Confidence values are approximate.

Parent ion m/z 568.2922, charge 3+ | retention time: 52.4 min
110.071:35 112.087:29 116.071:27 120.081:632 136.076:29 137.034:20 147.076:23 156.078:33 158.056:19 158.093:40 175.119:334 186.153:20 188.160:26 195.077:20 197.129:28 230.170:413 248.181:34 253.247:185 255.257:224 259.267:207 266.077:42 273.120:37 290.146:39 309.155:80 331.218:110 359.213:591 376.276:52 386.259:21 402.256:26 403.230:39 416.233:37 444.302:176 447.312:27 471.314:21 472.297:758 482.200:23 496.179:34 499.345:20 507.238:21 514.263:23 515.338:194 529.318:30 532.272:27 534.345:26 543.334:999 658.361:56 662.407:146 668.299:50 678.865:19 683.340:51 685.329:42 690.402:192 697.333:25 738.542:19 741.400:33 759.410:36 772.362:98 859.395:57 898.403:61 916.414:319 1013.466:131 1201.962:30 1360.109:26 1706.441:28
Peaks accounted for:
y1 +R: 175.119
y2 +D: 290.146
y3 +I: 403.230
y4 +E: 532.272
y5 +H(+15.99): 685.329
y6 +S: 772.362
y7 +S: 859.395
y8 +G: 916.414
y9 +P: 1013.466
y9²⁺: 507.238
b1 +(+229.16)-E: 359.213
b2 +L: 472.297
b3 +A: 543.334
b4 +F: 690.402
y1-NH3: 158.093
y2-NH3: 273.120
y4-H2O: 514.263
y5-NH3: 668.299
y8-H2O: 898.403
a1: 331.218
a2: 444.302
a3: 515.338
a4: 662.407
internal PGSSH(+15.99): 482.200
immonium H: 110.071
immonium R-NH3: 112.087
immonium F: 120.081
whole tag: 230.170
Peptide matches: {"(+229.16)-ELAFPGSSH(+15.99)EIDR": "90%"}
Elemental formula: C71[13C]4H116N19[15N]O25; Share of listed intensity explained: 77%; Cleavages seen: 12 of 12; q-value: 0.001; Organism: Pisum sativum; Observed mass: 1701.855 Da; Order not fixed by the main ion series: none

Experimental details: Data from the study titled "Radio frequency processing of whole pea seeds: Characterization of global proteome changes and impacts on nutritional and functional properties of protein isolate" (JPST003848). The sample under study is from Lathyrus oleraceus subsp. oleraceus. Sample details: material: seed protein isolate. Digest: trypsin. Tandem mass spectra were obtained on Q Exactive.